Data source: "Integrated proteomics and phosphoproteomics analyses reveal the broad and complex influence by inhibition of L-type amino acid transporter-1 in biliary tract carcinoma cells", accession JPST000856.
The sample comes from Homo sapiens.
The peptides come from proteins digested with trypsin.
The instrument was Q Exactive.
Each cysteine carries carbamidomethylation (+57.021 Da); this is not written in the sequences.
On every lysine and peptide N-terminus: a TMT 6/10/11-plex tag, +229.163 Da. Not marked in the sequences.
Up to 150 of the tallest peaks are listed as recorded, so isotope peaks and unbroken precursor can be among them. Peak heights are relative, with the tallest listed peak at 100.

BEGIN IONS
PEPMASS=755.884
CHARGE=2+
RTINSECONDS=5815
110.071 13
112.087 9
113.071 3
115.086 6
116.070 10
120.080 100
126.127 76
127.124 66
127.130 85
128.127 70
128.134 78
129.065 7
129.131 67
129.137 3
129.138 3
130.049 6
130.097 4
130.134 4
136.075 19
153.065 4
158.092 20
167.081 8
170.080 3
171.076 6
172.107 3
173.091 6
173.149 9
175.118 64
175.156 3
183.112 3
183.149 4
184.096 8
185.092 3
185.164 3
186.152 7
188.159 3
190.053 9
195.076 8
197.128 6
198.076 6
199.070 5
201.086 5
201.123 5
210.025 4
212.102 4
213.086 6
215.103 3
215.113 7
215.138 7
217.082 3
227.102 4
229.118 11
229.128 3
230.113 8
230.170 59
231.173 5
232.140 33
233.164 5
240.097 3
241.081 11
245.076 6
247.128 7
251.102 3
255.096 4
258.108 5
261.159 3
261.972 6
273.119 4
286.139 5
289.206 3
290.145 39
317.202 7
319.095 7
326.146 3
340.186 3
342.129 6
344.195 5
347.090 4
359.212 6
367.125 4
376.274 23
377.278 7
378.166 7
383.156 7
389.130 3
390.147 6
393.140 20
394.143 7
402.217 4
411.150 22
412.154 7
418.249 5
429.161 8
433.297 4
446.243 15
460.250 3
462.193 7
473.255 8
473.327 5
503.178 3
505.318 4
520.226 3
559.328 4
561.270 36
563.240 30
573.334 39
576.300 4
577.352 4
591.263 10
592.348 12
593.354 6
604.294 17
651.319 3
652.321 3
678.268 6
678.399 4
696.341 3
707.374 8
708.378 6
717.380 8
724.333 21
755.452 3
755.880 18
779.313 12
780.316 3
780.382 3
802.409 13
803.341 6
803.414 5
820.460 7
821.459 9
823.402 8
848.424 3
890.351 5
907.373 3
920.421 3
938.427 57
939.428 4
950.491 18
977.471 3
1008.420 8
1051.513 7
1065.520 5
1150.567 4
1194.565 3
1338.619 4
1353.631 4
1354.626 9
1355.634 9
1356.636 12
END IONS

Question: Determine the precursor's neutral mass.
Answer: M = (m/z − 1.00728) × 2 = 1509.753 Da.

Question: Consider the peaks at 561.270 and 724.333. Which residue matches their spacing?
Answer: gap=163.063; residue=tyrosine (Y); residue mass=163.063

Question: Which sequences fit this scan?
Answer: SEDYVDIVQ[+0.9840]GR
P(correct): 0.99

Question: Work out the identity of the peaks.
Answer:
y1 175.118
y2 232.140
y4 460.250
y5 573.334
y8 950.491
y9 1065.520
y10 1194.565
b1 317.202
b2 446.243
b3 561.270
b4 724.333
b5 823.402
b6 938.427
b7 1051.513
y1-NH3 158.092
y2-NH3 215.113
b6-H2O 920.421
a1 289.206
a2 418.249
a4 696.341
precursor^2 755.880
VQ[+0.9840]G internal 286.139
DYV internal 378.166
Imm-R-NH3 112.087
Imm-Y 136.075
whole tag 230.170
reporter 126.127
reporter 127.124
reporter 127.130
reporter 128.127
reporter 128.134
reporter 129.131
reporter 129.137
reporter 129.138
reporter 130.134
whole tag isotope 231.173
b6 isotope 939.428

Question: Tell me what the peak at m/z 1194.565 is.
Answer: m/z 1194.565 is y10: the last 10 residues (EDYVDIVQGR), charge 1+.

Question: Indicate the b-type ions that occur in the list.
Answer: b1, b2, b3, b4, b5, b6 and b7.

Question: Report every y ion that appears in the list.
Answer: y1, y2, y4, y5, y8, y9 and y10.

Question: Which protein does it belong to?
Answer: Procollagen-lysine,2-oxoglutarate 5-dioxygenase 1 (PLOD1, Q02809), residues 431 to 441.